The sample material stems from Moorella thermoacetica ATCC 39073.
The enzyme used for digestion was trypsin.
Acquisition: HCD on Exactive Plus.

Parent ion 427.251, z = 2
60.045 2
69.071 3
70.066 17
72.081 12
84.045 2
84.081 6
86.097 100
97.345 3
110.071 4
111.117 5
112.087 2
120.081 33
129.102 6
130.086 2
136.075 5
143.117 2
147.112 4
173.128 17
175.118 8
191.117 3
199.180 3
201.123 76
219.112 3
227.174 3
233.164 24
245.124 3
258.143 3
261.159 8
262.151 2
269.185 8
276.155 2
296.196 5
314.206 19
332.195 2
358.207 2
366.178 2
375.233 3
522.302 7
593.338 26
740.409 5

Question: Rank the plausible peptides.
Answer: LFAFLSR (very strong)

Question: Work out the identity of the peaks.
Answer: 86.097 immonium L/I; 201.123 int LS; 120.081 immonium F; 593.338 y5; 233.164 a2; 173.128 int LS-CO; 175.118 y1; 261.159 b2; 522.302 y4; 740.409 y6; 191.117 int FA-CO; 219.112 int FA; 375.233 y3; 245.124 y2-NH3; 366.178 int FAF; 358.207 y3-NH3; 332.195 b3; 112.087 immonium R-NH3; 262.151 y2; 60.045 immonium S

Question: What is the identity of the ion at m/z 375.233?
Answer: m/z 375.233, ion y3, the last 3 residues (LSR), charge 1+.

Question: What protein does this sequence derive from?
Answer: Uncharacterized protein (Moth_0695, Q2RKM5), residues 28 to 34 (not unique: other genes encoding it, 1).

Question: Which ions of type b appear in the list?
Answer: b2 and b3.

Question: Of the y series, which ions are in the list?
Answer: y1, y2, y3, y4, y5 and y6.